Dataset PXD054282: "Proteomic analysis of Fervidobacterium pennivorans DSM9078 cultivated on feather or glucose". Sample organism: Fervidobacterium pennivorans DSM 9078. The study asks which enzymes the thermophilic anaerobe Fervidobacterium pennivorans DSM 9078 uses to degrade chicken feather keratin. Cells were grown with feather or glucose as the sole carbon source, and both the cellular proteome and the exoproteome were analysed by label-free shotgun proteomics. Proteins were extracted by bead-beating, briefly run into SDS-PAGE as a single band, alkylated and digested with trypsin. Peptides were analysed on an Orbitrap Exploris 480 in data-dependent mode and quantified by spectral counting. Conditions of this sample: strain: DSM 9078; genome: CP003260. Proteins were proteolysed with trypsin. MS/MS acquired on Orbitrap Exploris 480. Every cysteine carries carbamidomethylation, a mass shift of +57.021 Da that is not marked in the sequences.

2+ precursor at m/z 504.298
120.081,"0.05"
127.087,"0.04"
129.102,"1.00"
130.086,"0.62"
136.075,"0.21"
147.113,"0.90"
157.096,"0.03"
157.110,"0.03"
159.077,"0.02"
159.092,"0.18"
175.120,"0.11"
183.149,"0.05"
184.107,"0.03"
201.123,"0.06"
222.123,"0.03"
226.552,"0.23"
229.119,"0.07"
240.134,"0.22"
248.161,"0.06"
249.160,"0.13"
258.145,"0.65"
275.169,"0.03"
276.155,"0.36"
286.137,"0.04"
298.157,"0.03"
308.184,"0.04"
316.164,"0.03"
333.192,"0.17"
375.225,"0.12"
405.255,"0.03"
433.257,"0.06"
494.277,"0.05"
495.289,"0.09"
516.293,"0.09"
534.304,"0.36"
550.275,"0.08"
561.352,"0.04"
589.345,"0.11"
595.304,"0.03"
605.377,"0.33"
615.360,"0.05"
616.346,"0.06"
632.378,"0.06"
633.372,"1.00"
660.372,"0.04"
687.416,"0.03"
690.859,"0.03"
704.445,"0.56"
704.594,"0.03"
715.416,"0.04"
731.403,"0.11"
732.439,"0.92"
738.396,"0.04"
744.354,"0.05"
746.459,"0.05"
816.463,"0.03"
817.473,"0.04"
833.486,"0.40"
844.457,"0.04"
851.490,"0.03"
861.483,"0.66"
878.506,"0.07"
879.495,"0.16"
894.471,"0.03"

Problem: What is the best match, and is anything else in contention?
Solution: RLYTVVEK
Probability correct: 99%

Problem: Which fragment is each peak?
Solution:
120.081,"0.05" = ?
127.087,"0.04" = ?
129.102,"1.00" = y1-H2O
130.086,"0.62" = y1-NH3
136.075,"0.21" = imm. Y
147.113,"0.90" = y1
157.096,"0.03" = ?
157.110,"0.03" = ?
159.077,"0.02" = ?
159.092,"0.18" = ?
175.120,"0.11" = ?
183.149,"0.05" = ?
184.107,"0.03" = ?
201.123,"0.06" = int TV
222.123,"0.03" = ?
226.552,"0.23" = ?
229.119,"0.07" = int VE
240.134,"0.22" = ?
248.161,"0.06" = ?
249.160,"0.13" = ?
258.145,"0.65" = y2-H2O
275.169,"0.03" = ?
276.155,"0.36" = y2
286.137,"0.04" = ?
298.157,"0.03" = ?
308.184,"0.04" = b5-H2O^2
316.164,"0.03" = ?
333.192,"0.17" = ?
375.225,"0.12" = y3
405.255,"0.03" = ?
433.257,"0.06" = b3
494.277,"0.05" = ?
495.289,"0.09" = parent-H2O^2
516.293,"0.09" = b4-H2O
534.304,"0.36" = b4
550.275,"0.08" = ?
561.352,"0.04" = ?
589.345,"0.11" = ?
595.304,"0.03" = ?
605.377,"0.33" = a5
615.360,"0.05" = b5-H2O
616.346,"0.06" = b5-NH3
632.378,"0.06" = ?
633.372,"1.00" = b5
660.372,"0.04" = ?
687.416,"0.03" = ?
690.859,"0.03" = ?
704.445,"0.56" = a6
704.594,"0.03" = ?
715.416,"0.04" = b6-NH3
731.403,"0.11" = ?
732.439,"0.92" = b6
738.396,"0.04" = y6
744.354,"0.05" = ?
746.459,"0.05" = ?
816.463,"0.03" = ?
817.473,"0.04" = ?
833.486,"0.40" = a7
844.457,"0.04" = b7-NH3
851.490,"0.03" = y7
861.483,"0.66" = b7
878.506,"0.07" = ?
879.495,"0.16" = ?
894.471,"0.03" = ?

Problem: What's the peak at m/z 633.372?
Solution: Ion: b5. m/z: 633.372. Corresponds to the first 5 residues (RLYTV), charge 1+.

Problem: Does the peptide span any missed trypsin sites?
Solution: Yes, 1: after R1.

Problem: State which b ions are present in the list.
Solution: b3, b4, b5, b6 and b7.

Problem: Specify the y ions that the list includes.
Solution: y1, y2, y3, y6 and y7.